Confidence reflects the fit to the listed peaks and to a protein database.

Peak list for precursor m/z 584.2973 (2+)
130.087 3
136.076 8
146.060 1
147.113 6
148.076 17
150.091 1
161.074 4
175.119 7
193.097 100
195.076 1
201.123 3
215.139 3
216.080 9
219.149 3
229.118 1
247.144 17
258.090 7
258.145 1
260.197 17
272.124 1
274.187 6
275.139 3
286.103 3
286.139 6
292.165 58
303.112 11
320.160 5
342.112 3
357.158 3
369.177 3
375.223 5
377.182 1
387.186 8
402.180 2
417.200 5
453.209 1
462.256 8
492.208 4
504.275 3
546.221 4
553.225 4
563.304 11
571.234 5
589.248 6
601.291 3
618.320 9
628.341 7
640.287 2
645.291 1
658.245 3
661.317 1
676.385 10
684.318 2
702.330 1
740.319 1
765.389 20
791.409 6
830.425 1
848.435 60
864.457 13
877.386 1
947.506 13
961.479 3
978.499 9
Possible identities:
1. (+57.02)-YVGDITSDIK - probable
Theoretical neutral mass: 1166.5819 Da; Mass error: -1.6 ppm; Cleavages seen: 9 of 9; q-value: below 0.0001; Species: Mus musculus; Order taken from the database: none
Peak labels:
130.087 3 y1-NH3
136.076 8 immonium Y
146.060 1 none
147.113 6 y1
148.076 17 none
150.091 1 none
161.074 4 none
175.119 7 none
193.097 100 a1
195.076 1 none
201.123 3 int. DI-CO
215.139 3 int. IT
216.080 9 none
219.149 3 none
229.118 1 int. DI
247.144 17 none
258.090 7 none
258.145 1 none
260.197 17 y2
272.124 1 int. VGD
274.187 6 none
275.139 3 none
286.103 3 none
286.139 6 int. GDI
292.165 58 a2
303.112 11 none
320.160 5 b2
342.112 3 none
357.158 3 none
369.177 3 none
375.223 5 y3
377.182 1 b3
387.186 8 int. GDIT
402.180 2 none
417.200 5 int. DITS
453.209 1 none
462.256 8 y4
492.208 4 b4
504.275 3 none
546.221 4 none
553.225 4 none
563.304 11 y5
571.234 5 none
589.248 6 none
601.291 3 none
618.320 9 none
628.341 7 none
640.287 2 none
645.291 1 none
658.245 3 none
661.317 1 none
676.385 10 y6
684.318 2 none
702.330 1 none
740.319 1 none
765.389 20 none
791.409 6 y7
830.425 1 y8-H2O
848.435 60 y8
864.457 13 none
877.386 1 none
947.506 13 y9
961.479 3 none
978.499 9 none

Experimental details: Derived from Mus musculus. Sample details: material: soleus muscle fiber sarcoplasm, laser-microdissected; extract: tryptic digest. Digested with trypsin. Spectra were acquired on Q Exactive.